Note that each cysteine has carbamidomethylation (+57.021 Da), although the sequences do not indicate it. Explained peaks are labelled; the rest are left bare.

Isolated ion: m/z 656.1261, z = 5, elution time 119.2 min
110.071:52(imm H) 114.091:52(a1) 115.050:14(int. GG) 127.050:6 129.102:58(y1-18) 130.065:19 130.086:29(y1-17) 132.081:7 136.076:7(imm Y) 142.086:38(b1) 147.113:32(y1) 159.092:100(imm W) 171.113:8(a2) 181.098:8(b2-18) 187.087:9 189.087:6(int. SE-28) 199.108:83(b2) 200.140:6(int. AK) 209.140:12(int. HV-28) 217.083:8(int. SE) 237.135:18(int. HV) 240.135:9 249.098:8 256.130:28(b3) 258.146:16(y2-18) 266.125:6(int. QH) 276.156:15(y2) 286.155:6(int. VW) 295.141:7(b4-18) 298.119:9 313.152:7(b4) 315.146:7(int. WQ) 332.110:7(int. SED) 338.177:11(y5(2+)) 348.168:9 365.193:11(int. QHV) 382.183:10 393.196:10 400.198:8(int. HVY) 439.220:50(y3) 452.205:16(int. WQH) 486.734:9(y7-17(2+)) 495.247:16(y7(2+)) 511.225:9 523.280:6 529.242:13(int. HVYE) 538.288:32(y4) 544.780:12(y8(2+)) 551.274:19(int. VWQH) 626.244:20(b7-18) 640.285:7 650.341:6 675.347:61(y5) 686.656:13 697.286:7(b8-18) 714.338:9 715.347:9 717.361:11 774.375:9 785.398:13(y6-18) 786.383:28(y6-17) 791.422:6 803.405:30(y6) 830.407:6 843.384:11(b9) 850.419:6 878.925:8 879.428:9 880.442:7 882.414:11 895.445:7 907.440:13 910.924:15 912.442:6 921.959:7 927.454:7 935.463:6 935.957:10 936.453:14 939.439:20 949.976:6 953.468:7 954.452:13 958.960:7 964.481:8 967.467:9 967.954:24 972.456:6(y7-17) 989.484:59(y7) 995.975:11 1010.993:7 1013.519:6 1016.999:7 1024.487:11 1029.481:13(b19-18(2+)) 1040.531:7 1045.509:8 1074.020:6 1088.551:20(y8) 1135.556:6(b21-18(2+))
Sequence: [Formyl]-LGGGSEDAKEIM[Oxidation]QHRFFAGIVWQHVYEK
Chance of being right: 40%
Also possible: another sequence or form [60%]
Precursor neutral mass: 3275.594 Da

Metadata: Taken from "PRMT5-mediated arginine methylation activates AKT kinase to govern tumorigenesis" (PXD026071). The sample under study is from Homo sapiens. Recorded for this sample: strain: HEK293T; material: cells; genotype: HA-AKT1 overexpression; time: 48 h post transfection; extract: HA immunoprecipitation, AKT1 gel band. Digestion: trypsin. The instrument in this experiment was Orbitrap Fusion Lumos; ions were fragmented by HCD.